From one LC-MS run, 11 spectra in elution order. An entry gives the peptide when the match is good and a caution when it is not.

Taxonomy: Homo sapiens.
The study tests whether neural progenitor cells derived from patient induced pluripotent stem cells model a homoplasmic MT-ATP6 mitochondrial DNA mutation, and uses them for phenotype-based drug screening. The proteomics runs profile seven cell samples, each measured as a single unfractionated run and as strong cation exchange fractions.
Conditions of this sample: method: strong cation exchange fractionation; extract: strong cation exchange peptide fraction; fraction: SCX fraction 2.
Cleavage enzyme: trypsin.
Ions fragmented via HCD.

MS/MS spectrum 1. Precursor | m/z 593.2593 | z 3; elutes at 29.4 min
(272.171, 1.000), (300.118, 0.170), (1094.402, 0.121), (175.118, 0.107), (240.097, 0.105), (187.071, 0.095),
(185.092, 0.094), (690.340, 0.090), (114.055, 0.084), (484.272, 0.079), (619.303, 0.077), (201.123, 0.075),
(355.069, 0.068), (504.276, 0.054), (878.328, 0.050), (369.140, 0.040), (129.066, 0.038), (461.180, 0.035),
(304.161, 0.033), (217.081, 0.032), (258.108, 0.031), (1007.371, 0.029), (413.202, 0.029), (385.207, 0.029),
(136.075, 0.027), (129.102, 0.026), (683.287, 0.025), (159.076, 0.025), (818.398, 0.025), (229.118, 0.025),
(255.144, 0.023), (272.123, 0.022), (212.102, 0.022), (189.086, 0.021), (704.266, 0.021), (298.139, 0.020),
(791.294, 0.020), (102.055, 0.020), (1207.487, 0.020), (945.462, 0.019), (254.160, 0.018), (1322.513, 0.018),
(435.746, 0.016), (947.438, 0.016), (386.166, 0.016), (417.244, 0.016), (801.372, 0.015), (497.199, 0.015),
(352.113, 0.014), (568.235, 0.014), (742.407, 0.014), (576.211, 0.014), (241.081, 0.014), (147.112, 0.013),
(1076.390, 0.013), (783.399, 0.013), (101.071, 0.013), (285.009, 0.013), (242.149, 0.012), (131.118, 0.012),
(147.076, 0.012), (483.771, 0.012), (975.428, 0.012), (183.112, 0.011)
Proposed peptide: (+42.01)-AADISESSGADC(+57.02)KGDPR
Est. probability: 90%
Mass error: -1.3 ppm | Backbone bonds with an ion: 7 of 16 | Organism: Homo sapiens | Neutral mass: 1776.756 Da
Labelled peaks:
272.171	y2
300.118	b3
175.118	y1
187.071	int(AD)
185.092	b2
114.055	b1
201.123	int(IS)
129.066	int(GA)
461.180	int(DC(+57.02)KG)
217.081	int(SE)
413.202	b4
385.207	a4
683.287	y13²⁺
159.076	int(AD-CO)
229.118	int(DI)
255.144	y2-NH3
272.123	a3
189.086	int(SE-CO)
102.055	Imm-E
254.160	y2-H2O
101.071	int(GA-CO)
975.428	y9
183.112	int(IS-H2O)

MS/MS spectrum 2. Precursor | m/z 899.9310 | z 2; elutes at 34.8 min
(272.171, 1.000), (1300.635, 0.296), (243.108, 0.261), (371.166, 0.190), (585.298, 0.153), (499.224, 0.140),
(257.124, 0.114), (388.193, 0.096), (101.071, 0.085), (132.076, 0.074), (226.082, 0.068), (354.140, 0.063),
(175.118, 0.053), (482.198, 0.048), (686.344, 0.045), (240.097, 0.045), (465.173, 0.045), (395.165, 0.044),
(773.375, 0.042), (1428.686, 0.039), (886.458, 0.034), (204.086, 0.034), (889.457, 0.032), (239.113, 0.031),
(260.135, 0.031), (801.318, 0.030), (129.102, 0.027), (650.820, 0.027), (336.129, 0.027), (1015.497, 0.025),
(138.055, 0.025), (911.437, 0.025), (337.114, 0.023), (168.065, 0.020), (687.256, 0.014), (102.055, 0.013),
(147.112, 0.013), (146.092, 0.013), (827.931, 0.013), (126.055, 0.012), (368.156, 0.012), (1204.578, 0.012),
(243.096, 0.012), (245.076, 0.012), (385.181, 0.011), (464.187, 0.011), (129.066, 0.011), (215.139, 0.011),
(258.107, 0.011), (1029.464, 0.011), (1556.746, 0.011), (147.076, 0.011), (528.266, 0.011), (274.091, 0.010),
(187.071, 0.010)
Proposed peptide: NQQQPSTELSTPTDPR
Est. probability: 99%
Mass error: -1.0 ppm | Backbone bonds with an ion: 10 of 15 | Organism: Homo sapiens | Neutral mass: 1797.847 Da
Labelled peaks:
272.171	y2
1300.635	y12
243.108	b2
371.166	b3
585.298	y5
499.224	b4
257.124	int(QQ)
101.071	Imm-Q
226.082	b2-NH3
354.140	b3-NH3
175.118	y1
482.198	b4-NH3
686.344	y6
773.375	y7
1428.686	y13
886.458	y8
650.820	y12²⁺
1015.497	y9
102.055	Imm-E
385.181	int(QQQ)
1556.746	y14
528.266	int(PSTEL)

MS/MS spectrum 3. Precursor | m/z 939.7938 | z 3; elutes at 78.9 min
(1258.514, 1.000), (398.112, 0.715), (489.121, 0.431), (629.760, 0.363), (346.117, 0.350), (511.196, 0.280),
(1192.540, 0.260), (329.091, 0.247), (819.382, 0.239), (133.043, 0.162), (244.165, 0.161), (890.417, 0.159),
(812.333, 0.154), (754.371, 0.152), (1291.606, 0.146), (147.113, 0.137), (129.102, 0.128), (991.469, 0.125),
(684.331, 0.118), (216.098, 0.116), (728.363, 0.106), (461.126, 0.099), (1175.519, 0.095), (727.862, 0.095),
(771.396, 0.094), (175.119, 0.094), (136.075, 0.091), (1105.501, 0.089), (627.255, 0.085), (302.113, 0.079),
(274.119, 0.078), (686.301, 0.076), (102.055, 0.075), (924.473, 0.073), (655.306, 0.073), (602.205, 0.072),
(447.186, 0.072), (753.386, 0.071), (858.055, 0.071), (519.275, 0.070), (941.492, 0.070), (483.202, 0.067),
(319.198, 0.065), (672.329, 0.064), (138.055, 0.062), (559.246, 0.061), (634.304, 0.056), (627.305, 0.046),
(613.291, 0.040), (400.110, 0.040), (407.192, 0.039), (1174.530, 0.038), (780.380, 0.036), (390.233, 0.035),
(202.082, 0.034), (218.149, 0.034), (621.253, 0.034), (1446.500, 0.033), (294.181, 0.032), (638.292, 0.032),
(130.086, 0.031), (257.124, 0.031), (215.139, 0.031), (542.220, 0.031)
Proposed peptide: NTGSAQLVGLAQENAAVSNTAGQDEATAK isolated at M+1
Est. probability: 90%
Backbone bonds with an ion: 16 of 28 | Organism: Homo sapiens | Neutral mass: 2816.360 Da (M+1 peak)
Labelled peaks:
1192.540	y12
819.382	y8
890.417	y9
754.371	b8-NH3
1291.606	y13
147.113	y1
129.102	y1-H2O
991.469	y10
216.098	b2
1175.519	y12-NH3
771.396	b8
1105.501	y11
102.055	Imm-E
924.473	b10-NH3
655.306	b7-NH3
753.386	b8-H2O
519.275	y5
319.198	y3
672.329	b7
559.246	b6
634.304	y6
1174.530	y12-H2O
390.233	y4
218.149	y2
130.086	y1-NH3
257.124	int(NAA)
542.220	b6-NH3

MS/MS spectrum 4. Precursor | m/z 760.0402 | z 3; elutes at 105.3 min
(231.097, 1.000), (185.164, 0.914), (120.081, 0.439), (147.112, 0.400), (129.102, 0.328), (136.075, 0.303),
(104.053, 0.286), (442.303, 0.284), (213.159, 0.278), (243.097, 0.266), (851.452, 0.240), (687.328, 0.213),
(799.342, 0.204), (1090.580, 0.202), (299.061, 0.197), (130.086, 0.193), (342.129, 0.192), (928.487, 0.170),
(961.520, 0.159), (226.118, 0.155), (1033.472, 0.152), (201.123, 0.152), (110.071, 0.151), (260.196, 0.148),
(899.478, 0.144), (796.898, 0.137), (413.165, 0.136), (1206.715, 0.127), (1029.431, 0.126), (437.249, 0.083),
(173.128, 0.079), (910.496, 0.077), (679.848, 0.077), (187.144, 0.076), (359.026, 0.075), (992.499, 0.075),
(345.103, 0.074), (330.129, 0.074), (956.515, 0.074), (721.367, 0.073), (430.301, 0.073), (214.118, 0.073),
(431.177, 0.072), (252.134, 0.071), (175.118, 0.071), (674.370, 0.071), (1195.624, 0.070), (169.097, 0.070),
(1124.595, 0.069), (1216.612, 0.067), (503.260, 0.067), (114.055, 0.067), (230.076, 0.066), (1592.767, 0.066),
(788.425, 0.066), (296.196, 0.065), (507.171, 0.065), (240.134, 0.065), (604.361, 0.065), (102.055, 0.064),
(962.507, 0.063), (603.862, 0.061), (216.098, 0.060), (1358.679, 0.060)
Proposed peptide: IVNDDQSFYADVHVEDGLIK isolated at M+1
Est. probability: 85%
Not ruled out: anything else (15%)
Backbone bonds with an ion: 11 of 19 | Organism: Homo sapiens | Neutral mass: 2277.099 Da (M+1 peak)
Labelled peaks:
185.164	a2
120.081	Imm-F
147.112	y1
129.102	y1-H2O
136.075	Imm-Y
213.159	b2
130.086	y1-NH3
110.071	Imm-H
260.196	y2
796.898	y14²⁺
910.496	y8
679.848	y12²⁺
187.144	y3²⁺
345.103	int(NDD)
430.301	y4
674.370	y6
1195.624	y11
1124.595	y10
102.055	Imm-E
1358.679	y12

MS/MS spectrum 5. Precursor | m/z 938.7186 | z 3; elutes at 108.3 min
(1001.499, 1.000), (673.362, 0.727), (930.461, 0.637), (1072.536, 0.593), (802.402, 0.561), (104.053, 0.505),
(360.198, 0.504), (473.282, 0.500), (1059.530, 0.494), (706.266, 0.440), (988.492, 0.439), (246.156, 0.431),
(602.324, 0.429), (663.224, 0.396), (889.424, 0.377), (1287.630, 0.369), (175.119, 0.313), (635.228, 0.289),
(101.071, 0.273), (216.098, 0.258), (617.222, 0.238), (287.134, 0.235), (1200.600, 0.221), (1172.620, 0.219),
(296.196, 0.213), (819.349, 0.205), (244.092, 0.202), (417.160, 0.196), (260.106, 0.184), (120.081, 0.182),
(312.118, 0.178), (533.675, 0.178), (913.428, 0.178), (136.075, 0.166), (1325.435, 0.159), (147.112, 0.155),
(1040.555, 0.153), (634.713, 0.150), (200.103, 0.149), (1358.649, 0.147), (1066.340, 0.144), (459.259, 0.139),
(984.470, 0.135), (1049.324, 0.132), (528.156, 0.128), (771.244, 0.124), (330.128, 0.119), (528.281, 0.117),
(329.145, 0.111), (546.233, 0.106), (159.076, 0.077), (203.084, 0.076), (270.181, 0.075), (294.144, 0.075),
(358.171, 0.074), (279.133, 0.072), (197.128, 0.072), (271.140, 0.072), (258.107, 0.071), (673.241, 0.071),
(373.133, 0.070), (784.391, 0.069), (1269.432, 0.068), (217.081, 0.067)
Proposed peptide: QDDADQDMM(+15.99)MAGMASQAAQEAEINAR
Est. probability: 70%
Not ruled out: QDDADQDM(+15.99)MMAGMASQAAQEAEINAR (30%)
Organism: Homo sapiens | Neutral mass: 2813.134 Da
Labelled peaks for the leading candidate:
1001.499	y9
673.362	y6
930.461	y8
1072.536	y10
802.402	y7
104.053	Imm-M
360.198	y3
473.282	y4
246.156	y2
602.324	y5
1287.630	y12
175.119	y1
101.071	a1
216.098	a2
287.134	int(ASQ)
1200.600	y11
819.349	y23³⁺
244.092	b2
260.106	int(MAG)
312.118	int(EAE-H2O)
913.428	y8-NH3
1325.435	b12
200.103	int(QA)
1066.340	b9
984.470	y9-NH3
1049.324	b9-NH3
528.156	b5-NH3
771.244	b7-NH3
330.128	int(EAE)
329.145	int(AQE)
159.076	int(AS)
203.084	int(MA)
358.171	int(ASQA)
271.140	int(QAA)
258.107	int(QE)
673.241	b6
784.391	y7-H2O

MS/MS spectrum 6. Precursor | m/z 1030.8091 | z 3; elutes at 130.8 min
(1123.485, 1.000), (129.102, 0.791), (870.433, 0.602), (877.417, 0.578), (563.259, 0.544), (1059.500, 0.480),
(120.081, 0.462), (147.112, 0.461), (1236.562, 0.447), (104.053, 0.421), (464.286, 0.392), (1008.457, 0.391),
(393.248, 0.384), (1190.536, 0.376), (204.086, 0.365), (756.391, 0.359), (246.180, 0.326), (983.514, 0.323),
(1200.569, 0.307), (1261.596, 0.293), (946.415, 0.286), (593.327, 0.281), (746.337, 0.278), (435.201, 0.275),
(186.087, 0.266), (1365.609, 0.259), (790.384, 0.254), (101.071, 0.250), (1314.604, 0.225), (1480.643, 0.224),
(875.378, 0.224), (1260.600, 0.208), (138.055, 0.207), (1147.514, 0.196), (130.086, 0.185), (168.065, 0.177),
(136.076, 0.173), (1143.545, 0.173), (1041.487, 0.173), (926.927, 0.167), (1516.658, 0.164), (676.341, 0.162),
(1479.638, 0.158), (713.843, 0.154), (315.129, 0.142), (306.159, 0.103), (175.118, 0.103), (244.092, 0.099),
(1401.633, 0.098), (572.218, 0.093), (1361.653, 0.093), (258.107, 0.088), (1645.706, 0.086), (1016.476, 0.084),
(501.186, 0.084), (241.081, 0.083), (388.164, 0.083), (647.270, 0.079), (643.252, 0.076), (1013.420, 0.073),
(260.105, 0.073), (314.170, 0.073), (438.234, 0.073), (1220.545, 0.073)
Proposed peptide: LTEDEVEKLMAGQEDSNGC(+57.02)INYEAFVK isolated at M+1
Est. probability: 90%
Backbone bonds with an ion: 14 of 26 | Organism: Homo sapiens | Neutral mass: 3089.405 Da (M+1 peak)
Labelled peaks:
129.102	y1-H2O
870.433	y7
120.081	Imm-F
147.112	y1
104.053	Imm-M
464.286	y4
393.248	y3
756.391	y6
246.180	y2
983.514	y8
1200.569	y10
593.327	y5
101.071	Imm-Q
1314.604	y11
130.086	y1-NH3
136.076	Imm-Y
1143.545	y9
1516.658	y13
713.843	b13-H2O²⁺
315.129	int(GQE)
1401.633	y12
1645.706	y14
388.164	int(C(+57.02)IN)
260.105	int(MAG)

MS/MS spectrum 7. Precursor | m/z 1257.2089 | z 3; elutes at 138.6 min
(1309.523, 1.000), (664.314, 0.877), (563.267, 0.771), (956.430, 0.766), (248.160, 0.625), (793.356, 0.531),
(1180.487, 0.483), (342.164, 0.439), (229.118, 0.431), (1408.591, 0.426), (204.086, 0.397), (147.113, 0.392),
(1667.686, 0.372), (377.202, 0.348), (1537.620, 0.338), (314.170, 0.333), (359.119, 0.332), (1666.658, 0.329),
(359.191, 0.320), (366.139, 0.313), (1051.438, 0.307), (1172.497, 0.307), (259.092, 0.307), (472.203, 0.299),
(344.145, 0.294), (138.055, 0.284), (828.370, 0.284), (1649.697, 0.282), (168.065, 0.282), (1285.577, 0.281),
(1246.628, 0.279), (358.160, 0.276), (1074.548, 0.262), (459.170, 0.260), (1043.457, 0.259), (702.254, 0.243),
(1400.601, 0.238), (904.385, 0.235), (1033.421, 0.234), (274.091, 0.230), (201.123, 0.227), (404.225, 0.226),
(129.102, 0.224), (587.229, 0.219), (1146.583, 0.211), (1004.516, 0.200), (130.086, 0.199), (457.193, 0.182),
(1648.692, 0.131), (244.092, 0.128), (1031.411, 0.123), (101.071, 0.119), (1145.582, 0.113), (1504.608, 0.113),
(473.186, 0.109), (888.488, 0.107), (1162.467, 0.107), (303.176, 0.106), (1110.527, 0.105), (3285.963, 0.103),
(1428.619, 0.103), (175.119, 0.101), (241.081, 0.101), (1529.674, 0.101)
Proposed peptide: (+42.01)-M(+15.99)ADIDNKEQSELDQDLDDVEEVEEEETGEETK
Est. probability: 85%
Not ruled out: anything else (15%)
Mass error: +9.5 ppm | Backbone bonds with an ion: 10 of 31 | Organism: Homo sapiens | Neutral mass: 3768.605 Da
Labelled peaks:
664.314	y6
563.267	y5
248.160	y2
793.356	y7
1180.487	y10
1408.591	y12
147.113	y1
377.202	y3
1537.620	y13
359.119	int(DQD)
359.191	y3-H2O
1051.438	y9
1172.497	b10-H2O
472.203	int(LDQD)
344.145	int(DID)
358.160	int(ELD)
459.170	int(DLDD)
904.385	y8-H2O
1033.421	y9-H2O
129.102	y1-H2O
130.086	y1-NH3
101.071	Imm-Q
473.186	int(DVEE)
1162.467	y10-H2O

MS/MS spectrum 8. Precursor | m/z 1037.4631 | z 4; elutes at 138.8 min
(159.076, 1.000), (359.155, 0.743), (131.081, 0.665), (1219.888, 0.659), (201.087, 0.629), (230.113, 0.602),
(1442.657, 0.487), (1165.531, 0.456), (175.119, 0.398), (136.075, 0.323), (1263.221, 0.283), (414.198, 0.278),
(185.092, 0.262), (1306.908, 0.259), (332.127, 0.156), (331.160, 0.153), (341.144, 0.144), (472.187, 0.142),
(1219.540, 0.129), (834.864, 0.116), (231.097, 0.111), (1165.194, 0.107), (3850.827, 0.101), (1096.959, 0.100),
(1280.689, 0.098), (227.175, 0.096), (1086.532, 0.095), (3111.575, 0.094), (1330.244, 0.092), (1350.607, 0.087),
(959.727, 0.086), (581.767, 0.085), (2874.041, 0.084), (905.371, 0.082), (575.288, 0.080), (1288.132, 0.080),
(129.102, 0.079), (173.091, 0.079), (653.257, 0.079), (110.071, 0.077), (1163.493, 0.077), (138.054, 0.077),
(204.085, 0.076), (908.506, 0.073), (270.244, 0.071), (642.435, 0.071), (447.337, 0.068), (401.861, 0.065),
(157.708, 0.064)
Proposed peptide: SAAEMYGSVTEHPSPSPLLSSSFDLDYDFQRDYYDR isolated at M+1
Est. probability: 40%
Not ruled out: SAAEMYGSVTEHPSPSPLLSSSFDLDYDFQ(+0.98)RDYYDR (20%); anything else (40%)
Neutral mass: 4145.823 Da (M+1 peak)
Labelled peaks for the leading candidate:
159.076	b2
359.155	b4
131.081	a2
201.087	int(AE)
230.113	b3
1165.531	y30³⁺+i
175.119	y1
136.075	Imm-Y
1263.221	y32³⁺
185.092	int(PS)
332.127	int(AEM)
331.160	a4
341.144	b4-H2O
472.187	b5-H2O
1219.540	y31³⁺
834.864	y12²⁺
231.097	int(TE)
1165.194	y30³⁺
227.175	int(LL)
581.767	y8²⁺
173.091	int(AE-CO)
653.257	b6
110.071	Imm-H

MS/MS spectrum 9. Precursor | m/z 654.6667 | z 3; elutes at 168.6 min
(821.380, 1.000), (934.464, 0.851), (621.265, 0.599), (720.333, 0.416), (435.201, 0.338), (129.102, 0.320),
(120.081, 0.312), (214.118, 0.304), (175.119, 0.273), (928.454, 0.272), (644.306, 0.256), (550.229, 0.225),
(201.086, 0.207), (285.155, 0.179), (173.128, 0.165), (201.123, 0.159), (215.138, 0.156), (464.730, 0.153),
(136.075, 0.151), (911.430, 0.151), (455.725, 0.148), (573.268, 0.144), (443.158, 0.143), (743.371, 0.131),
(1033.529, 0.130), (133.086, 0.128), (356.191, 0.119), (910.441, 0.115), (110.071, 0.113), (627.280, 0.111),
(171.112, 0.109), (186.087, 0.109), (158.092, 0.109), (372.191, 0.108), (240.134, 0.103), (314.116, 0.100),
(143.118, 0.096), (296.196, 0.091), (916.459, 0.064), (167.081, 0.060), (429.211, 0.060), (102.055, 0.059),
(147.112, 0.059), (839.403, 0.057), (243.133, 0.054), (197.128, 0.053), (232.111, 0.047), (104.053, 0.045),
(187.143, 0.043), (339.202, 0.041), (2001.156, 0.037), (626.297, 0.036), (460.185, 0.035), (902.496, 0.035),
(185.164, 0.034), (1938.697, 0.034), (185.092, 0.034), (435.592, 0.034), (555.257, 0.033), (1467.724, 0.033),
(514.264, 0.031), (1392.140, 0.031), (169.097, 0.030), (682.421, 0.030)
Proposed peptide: QMAEIAVNAVLTVADMER isolated at M+1
Est. probability: 90%
Backbone bonds with an ion: 12 of 17 | Organism: Homo sapiens | Neutral mass: 1960.978 Da (M+1 peak)
Labelled peaks:
821.380	y7
934.464	y8
621.265	y5
720.333	y6
435.201	y3
214.118	int(VN)
175.119	y1
928.454	b9
644.306	b6
550.229	y4
201.086	int(AE)
285.155	int(AVN)
173.128	int(TV-CO)
201.123	int(TV)
215.138	int(LT)
911.430	b9-NH3
573.268	b5
443.158	b4-NH3
743.371	b7
1033.529	y9
356.191	int(AVNA)
910.441	b9-H2O
627.280	b6-NH3
171.112	int(AV)
186.087	int(NA)
158.092	y1-NH3
314.116	b3-NH3
143.118	int(AV-CO)
916.459	y8-H2O
102.055	Imm-E
839.403	b8-H2O
243.133	int(EI)
197.128	int(LT-H2O)
232.111	a2
104.053	Imm-M
187.143	int(LT-CO)
626.297	b6-H2O
460.185	b4
555.257	b5-H2O

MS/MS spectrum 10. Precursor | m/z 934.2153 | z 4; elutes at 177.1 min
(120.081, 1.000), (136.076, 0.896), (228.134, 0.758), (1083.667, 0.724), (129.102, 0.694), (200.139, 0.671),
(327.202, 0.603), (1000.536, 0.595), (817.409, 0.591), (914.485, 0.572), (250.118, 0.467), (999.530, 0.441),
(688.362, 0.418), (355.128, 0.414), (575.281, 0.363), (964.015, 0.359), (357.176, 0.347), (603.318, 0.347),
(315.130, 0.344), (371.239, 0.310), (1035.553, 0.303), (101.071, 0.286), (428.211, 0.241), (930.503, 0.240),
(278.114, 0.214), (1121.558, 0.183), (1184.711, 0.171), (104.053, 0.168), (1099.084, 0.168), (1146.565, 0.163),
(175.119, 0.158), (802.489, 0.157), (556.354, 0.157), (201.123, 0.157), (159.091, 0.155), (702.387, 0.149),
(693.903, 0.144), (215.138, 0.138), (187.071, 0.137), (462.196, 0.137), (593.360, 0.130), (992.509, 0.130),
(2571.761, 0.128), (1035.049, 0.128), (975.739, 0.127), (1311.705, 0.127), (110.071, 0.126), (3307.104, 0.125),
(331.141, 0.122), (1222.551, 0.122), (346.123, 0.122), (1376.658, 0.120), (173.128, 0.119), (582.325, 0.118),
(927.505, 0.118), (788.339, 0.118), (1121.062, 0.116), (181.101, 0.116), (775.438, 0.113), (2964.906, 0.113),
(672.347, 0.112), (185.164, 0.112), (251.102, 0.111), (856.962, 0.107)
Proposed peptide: INEAFIEMATTEDAQAAVDYYTTTPALVFGKPVR isolated at M+1
Est. probability: 90%
Backbone bonds with an ion: 20 of 33 | Organism: Homo sapiens | Neutral mass: 3732.832 Da (M+1 peak)
Labelled peaks:
120.081	Imm-F
136.076	Imm-Y
228.134	b2
1083.667	y10
200.139	a2
817.409	b7
914.485	y16²⁺
999.530	y18²⁺
688.362	b6
575.281	b5
964.015	y17²⁺
357.176	b3
315.130	int(NEA)
371.239	y3
1035.553	y19²⁺+i
101.071	Imm-Q
428.211	b4
1184.711	y11
104.053	Imm-M
1099.084	y20²⁺
175.119	y1
802.489	y7
556.354	y5
693.903	y13²⁺
187.071	int(DA)
462.196	int(NEAF)
1035.049	y19²⁺
346.123	int(TED)
775.438	y14²⁺
856.962	y15²⁺

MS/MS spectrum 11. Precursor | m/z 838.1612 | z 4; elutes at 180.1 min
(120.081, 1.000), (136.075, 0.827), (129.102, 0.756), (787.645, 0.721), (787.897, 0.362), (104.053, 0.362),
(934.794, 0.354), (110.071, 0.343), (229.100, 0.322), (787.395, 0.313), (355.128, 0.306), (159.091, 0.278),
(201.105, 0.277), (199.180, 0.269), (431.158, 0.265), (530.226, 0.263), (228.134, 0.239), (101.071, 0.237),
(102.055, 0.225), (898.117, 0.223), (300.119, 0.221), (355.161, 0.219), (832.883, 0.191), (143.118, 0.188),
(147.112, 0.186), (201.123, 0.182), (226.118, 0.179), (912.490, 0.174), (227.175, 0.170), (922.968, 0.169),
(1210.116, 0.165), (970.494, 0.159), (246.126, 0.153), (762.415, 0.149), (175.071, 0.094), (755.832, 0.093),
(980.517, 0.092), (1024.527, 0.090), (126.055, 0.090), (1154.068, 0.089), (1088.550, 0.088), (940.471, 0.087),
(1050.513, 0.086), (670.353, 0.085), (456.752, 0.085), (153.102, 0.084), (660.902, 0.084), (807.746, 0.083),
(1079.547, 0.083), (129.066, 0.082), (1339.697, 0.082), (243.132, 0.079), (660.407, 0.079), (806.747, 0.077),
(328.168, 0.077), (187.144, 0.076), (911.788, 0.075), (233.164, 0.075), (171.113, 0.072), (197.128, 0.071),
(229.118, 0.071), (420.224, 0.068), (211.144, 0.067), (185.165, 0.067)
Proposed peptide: SDPMVQC(+57.02)IIEESGEHIIAGAGELHLEIC(+57.02)LK isolated at M+1
Est. probability: 85%
Not ruled out: anything else (15%)
Backbone bonds with an ion: 12 of 29 | Organism: Homo sapiens | Neutral mass: 3348.616 Da (M+1 peak)
Labelled peaks:
129.102	y1-H2O
787.645	y28⁴⁺+i
787.897	y28⁴⁺+2i
104.053	Imm-M
110.071	Imm-H
787.395	y28⁴⁺
431.158	b4
530.226	b5
101.071	Imm-Q
102.055	Imm-E
300.119	b3
147.112	y1
912.490	y7
762.415	y14²⁺
175.071	a2
980.517	y18²⁺
1088.550	y20²⁺
940.471	y25³⁺
670.353	y12²⁺
456.752	y7²⁺
1079.547	y20-H2O²⁺
1339.697	y12
806.747	y22³⁺
328.168	int(PMV)
420.224	y3